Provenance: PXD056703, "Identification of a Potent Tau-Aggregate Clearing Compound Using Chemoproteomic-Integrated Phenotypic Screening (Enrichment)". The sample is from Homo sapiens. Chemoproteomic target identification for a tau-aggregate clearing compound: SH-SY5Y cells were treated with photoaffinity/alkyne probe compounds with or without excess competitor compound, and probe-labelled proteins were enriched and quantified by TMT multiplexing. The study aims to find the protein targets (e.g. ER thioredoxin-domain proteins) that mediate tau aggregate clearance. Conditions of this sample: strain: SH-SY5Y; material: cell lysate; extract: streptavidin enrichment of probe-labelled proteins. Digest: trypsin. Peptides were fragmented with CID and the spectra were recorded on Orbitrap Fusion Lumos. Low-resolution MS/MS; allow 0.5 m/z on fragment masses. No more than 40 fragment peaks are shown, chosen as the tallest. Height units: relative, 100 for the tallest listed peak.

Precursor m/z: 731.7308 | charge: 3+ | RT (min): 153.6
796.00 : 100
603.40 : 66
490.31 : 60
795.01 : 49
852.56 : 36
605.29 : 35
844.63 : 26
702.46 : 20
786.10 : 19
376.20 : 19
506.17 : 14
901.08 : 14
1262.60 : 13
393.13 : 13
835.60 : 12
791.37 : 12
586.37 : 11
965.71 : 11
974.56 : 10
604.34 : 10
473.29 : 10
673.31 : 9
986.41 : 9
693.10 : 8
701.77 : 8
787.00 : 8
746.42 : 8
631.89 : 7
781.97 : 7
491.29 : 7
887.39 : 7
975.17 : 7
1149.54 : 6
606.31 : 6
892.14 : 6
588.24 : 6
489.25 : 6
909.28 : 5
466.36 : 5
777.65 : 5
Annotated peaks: 376.20 -> y1, 490.31 -> y2, 603.40 -> y3, 702.46 -> y4, 466.36 -> y6(2+), 701.77 -> y11(2+), 795.01 -> y13(2+), 844.63 -> y14(2+), 901.08 -> y15(2+), 974.56 -> y16(2+), 393.13 -> b3, 506.17 -> b4, 605.29 -> b5, 791.37 -> b7, 1149.54 -> b11, 1262.60 -> b12, 631.89 -> b12(2+), 746.42 -> b14(2+), 796.00 -> b15(2+), 852.56 -> b16(2+), 586.37 -> y3-NH3, 693.10 -> y11-H2O(2+), 786.10 -> y13-H2O(2+), 835.60 -> y14-H2O(2+), 892.14 -> y15-H2O(2+), 965.71 -> y16-H2O(2+), 489.25 -> b4-NH3, 588.24 -> b5-NH3, 473.29 -> y2-NH3 or b9-H2O(2+), 673.31 -> y10(2+) or b13-H2O(2+), 491.29 -> y2 M+1, 604.34 -> y3 M+1, 606.31 -> b5 M+1
Candidates, best first:
1. NMFLVGEGDSVITQVLNK(tmt) (almost certain, 99%)
Elemental formula: C94[13C]4H162N23[15N]O30S | Calculated mass: 2192.1714 Da | Error: -0.4 ppm | Explained intensity: 93% | Bond coverage: 11 of 17 | Taxon: Homo sapiens | Neutral mass: 2192.171 Da